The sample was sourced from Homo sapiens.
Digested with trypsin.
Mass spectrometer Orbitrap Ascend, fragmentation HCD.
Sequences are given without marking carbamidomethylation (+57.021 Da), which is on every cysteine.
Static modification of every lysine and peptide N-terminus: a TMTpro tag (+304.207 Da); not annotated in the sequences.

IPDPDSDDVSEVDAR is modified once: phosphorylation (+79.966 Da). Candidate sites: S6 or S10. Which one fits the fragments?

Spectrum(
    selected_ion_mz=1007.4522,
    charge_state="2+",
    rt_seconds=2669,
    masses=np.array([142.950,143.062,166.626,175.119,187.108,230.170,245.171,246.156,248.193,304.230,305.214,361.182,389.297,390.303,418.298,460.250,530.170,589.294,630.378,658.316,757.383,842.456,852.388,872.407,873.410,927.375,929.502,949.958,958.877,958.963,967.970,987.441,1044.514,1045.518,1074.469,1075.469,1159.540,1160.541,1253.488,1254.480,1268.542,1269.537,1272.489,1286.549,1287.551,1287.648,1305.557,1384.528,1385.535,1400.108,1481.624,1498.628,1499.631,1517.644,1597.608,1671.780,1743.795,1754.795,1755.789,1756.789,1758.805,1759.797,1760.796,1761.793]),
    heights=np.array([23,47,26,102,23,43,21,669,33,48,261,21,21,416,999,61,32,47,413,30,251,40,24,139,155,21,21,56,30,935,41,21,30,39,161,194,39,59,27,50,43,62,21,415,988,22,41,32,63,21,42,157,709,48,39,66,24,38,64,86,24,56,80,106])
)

Modification at S10 explains b7 at 1044.514 and b8 at 1159.540; modification at S6 does not. Localized to S10: IPDPDSDDVS(ph)EVDAR.

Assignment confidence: 99%
Labelled peaks: y1 175.119 | y2 246.156 | tag ion 305.214 | y3 361.182 | a1 390.303 | b1 418.298 | y4 460.250 | int(PDSDD) 530.170 | y5 589.294 | b3 630.378 | y6-H3PO4 658.316 | y7-H3PO4 757.383 | b5 842.456 | y8-H3PO4 872.407 | y8-H3PO4 isotope 873.410 | y9-H3PO4 987.441 | b7 1044.514 | b7 isotope 1045.518 | y10-H3PO4 1074.469 | y10-H3PO4 isotope 1075.469 | b8 1159.540 | y12-H3PO4 1286.549 | y12 1384.528 | y14-H3PO4 1498.628